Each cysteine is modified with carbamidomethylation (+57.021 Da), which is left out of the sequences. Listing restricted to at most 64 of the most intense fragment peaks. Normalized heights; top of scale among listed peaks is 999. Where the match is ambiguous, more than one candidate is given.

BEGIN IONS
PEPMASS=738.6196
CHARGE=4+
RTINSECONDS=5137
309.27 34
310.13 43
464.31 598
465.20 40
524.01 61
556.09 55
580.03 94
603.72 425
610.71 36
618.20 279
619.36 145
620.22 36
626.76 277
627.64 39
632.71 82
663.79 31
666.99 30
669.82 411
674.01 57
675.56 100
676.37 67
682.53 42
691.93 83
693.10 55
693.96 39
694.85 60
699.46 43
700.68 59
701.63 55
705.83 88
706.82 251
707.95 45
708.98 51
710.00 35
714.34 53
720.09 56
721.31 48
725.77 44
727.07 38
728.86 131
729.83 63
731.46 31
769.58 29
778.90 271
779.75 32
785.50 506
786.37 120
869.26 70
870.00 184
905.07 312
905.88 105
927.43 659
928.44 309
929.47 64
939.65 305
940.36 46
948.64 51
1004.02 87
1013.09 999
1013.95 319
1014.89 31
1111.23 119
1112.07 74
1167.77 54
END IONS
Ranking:
  RRGSGSVDET(+79.97)LFALPAASEPVIPSSAEK (prob. 45%)
  RRGSGS(+79.97)VDETLFALPAASEPVIPSSAEK (prob. 25%)
  RRGS(+79.97)GSVDETLFALPAASEPVIPSSAEK (prob. 25%)
Positional isomers that this scan does not fully resolve.
Protein match: Reticulon-4 (Rtn4, Q99P72)
Protein positions: 162-189
Measured neutral mass: 2950.449 Da
Interpreted peaks, taking the likeliest candidate:
b19^2	1013.09
y9	927.43
y9^2	464.31
b14^2	785.50
b17^3	603.72
b17^2	905.07
y9 iso1	928.44
b18-18^2	939.65
y6	618.20
y6 iso1	619.36
b13^2	728.86
b21^2	1111.23
b20-98^3 or b19^3	675.56
b16^3	580.03
b19-18^2	1004.02
y14^2	691.93
b18^3	632.71
b18^2	948.64
y7	731.46

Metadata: The origin of the sample is Mus musculus. Proteolysis: trypsin. Instrument and fragmentation method: LTQ Orbitrap Elite, CID. MS2 resolution: low (0.5 m/z tolerance).